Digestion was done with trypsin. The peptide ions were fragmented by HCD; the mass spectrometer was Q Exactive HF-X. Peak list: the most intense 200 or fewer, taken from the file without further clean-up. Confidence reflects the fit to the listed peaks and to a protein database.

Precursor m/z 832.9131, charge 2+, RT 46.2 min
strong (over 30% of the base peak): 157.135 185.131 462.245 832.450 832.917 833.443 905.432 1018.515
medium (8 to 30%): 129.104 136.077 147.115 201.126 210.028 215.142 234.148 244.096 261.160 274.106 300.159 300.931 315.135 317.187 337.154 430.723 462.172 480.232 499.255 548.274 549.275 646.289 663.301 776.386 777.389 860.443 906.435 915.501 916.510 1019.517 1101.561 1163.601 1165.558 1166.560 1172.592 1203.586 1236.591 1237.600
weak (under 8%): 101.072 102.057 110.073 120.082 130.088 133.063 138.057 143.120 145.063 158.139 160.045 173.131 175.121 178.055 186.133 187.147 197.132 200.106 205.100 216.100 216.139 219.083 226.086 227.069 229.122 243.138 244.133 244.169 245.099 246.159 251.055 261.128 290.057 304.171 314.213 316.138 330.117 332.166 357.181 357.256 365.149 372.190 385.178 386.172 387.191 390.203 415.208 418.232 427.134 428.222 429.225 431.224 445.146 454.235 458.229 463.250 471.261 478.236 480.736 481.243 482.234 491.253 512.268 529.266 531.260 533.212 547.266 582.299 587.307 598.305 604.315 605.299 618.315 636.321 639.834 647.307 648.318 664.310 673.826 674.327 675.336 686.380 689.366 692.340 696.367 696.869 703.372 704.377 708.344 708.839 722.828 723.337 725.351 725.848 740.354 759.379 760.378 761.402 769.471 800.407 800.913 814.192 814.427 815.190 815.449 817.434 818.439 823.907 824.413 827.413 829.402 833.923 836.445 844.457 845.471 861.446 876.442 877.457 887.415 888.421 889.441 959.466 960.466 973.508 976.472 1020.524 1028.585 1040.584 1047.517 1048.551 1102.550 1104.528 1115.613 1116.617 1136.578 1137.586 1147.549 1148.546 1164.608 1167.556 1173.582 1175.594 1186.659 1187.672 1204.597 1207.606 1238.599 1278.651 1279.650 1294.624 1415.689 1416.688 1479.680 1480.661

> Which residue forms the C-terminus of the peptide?
K, lysine.

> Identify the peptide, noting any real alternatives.
1. SGEIAAYHFAGVPMSK: fairly high, 90%

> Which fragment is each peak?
{"102.06": "immonium E", "110.07": "immonium H", "120.08": "immonium F", "129.10": "y(1)-H2O", "130.09": "y(1)-NH3", "136.08": "immonium Y", "145.06": "b(2)", "147.12": "y(1)", "216.14": "y(2)-H2O", "234.15": "y(2)", "274.11": "b(3)", "387.19": "b(4)", "415.21": "b(8)^2", "458.23": "b(5)", "462.25": "y(4)", "463.25": "y(4)+i", "529.27": "b(6)", "604.32": "y(11)^2", "639.83": "y(12)^2", "674.33": "b(7)-H2O", "689.37": "y(7)", "692.34": "b(7)", "696.37": "y(13)^2", "696.87": "y(13)^2+i", "823.91": "precursor-H2O^2", "824.41": "precursor-H2O^2+i", "829.40": "b(8)", "832.92": "precursor^2", "836.45": "y(8)", "973.51": "y(9)", "976.47": "b(9)", "1047.52": "b(10)", "1104.53": "b(11)", "1136.58": "y(10)", "1137.59": "y(10)+i", "1175.59": "a(12)", "1203.59": "b(12)", "1204.60": "b(12)+i", "1207.61": "y(11)", "1278.65": "y(12)", "1279.65": "y(12)+i"}
Likely interfering peptide: AIDQAM(ox)IELDGTENK (2+), giving b(2) 185.13, y(2) 261.16, b(3) 300.16, y(3) 390.20, b(4) 428.22, y(4) 491.25, b(5) 499.26, y(5) 548.27, y(6) 663.30, b(7) 759.38, y(7) 776.39, b(8) 888.42, y(8) 905.43, y(9) 1018.52, y(10) 1165.56, y(11) 1236.59, y(13) 1479.68